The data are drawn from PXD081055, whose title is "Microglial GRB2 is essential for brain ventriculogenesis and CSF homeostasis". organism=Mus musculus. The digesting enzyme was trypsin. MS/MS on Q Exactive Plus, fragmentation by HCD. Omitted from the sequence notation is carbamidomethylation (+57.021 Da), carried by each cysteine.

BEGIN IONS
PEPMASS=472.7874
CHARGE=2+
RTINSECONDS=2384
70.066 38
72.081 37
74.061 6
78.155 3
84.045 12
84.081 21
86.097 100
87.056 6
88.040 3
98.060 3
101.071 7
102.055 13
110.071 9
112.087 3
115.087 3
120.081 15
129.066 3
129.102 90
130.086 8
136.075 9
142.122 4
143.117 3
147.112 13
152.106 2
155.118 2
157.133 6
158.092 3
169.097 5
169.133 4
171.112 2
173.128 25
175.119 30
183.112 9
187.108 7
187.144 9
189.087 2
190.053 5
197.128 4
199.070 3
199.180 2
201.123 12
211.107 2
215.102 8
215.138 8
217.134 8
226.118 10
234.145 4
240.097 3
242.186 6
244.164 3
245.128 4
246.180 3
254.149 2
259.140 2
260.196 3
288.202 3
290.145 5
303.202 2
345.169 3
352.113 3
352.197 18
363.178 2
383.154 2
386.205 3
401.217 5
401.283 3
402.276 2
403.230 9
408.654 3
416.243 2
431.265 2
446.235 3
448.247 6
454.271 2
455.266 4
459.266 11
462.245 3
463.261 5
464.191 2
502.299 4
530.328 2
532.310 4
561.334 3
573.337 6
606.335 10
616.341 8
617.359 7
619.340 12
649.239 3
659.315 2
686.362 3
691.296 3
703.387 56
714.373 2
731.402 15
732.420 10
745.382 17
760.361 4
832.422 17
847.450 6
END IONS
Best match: LKPFGVQR
How sure: unlikely
Alternative assignments: KLIQWTR [unlikely]; KLLQWTR [unlikely]
Fragment annotation under the best match: L/I immonium at 86.097; y6+ at 703.387; P immonium at 70.066; V immonium at 72.081; y1+ at 175.119; K-NH3 immonium at 84.081; y6++ at 352.197; F immonium at 120.081; Q-NH3 immonium at 84.045; y4+ at 459.266; y5+ at 606.335; Q immonium at 101.071; b2+ at 242.186; int PFGV at 401.217; y1-NH3+ at 158.092; R-NH3 immonium at 112.087; y6-NH3+ at 686.362; y7++ at 416.243
Likely co-fragmented peptide: LTNSEIIR (2+, m/z 473.27): b2+ at 215.138; y2+ at 288.202; y3+ at 401.283; y4+ at 530.328; y5+ at 617.359; y6+ at 731.402